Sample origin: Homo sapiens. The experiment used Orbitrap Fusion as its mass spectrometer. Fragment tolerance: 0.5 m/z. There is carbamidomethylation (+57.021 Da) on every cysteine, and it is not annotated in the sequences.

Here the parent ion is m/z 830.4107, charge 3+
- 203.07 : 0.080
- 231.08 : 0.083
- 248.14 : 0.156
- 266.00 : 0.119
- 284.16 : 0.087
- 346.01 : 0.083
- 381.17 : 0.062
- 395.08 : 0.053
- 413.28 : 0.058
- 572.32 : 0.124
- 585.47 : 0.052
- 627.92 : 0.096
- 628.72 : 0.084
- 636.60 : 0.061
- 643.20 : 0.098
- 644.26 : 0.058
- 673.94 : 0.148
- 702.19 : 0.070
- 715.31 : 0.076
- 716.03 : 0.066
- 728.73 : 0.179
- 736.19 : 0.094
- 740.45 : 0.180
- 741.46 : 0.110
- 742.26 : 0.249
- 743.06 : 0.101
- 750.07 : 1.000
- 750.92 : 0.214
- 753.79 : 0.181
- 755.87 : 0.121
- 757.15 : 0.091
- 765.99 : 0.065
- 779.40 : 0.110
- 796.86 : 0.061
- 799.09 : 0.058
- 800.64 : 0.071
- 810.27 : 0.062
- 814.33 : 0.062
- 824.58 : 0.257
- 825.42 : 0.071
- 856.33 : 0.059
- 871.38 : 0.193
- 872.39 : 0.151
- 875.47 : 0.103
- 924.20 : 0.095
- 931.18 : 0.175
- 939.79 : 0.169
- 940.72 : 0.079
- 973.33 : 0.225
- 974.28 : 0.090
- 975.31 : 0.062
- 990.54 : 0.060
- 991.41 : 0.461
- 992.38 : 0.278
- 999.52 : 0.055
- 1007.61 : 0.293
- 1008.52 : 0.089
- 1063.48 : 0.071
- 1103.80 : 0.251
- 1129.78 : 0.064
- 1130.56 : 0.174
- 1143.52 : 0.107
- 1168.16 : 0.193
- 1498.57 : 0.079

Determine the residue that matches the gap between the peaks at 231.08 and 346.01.
The two peaks differ by 114.93; this matches aspartate (D), residue mass 115.03.

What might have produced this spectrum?
TEDEK(+8)EK(+8)DPEEK(+8)K(+8)EVTEEEK(+8)
Est. probability: 99%

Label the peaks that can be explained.
- 203.07: a2
- 231.08: b2
- 266.00: y2-H2O
- 284.16: y2
- 346.01: b3
- 395.08: y3-H2O
- 413.28: y3
- 572.32: y9++
- 627.92: y10-H2O++
- 643.20: y5
- 673.94: b11++
- 736.19: b18+++
- 740.45: b6
- 741.46: b6 iso1
- 742.26: y6
- 743.06: y6 iso1
- 750.07: y12++
- 753.79: y18+++
- 779.40: b19+++
- 796.86: y19+++
- 810.27: b13++
- 824.58: precursor-H2O+++
- 871.38: y7
- 875.47: y14++
- 924.20: b15++
- 931.18: y15-H2O++
- 939.79: y15++
- 973.33: b8-H2O
- 974.28: b8-H2O iso1
- 990.54: y8-NH3
- 991.41: b8
- 992.38: b8 iso1
- 1007.61: y8
- 1008.52: y8 iso1
- 1063.48: y17-H2O++
- 1103.80: b18++
- 1130.56: y18++
- 1143.52: y9
- 1168.16: b19++
- 1498.57: y12

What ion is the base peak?
Ion y12++ is the peak at m/z 750.07: the last 12 residues (PEEKKEVTEEEK), charge 2+.

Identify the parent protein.
Histone deacetylase 1 (HDAC1, Q13547), residues 445 to 464.

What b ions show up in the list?
b2, b3, b6, b8, b11, b13, b15, b18 and b19.

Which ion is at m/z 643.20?
mz=643.20; ion=y5; description=the last 5 residues (TEEEK), charge 1+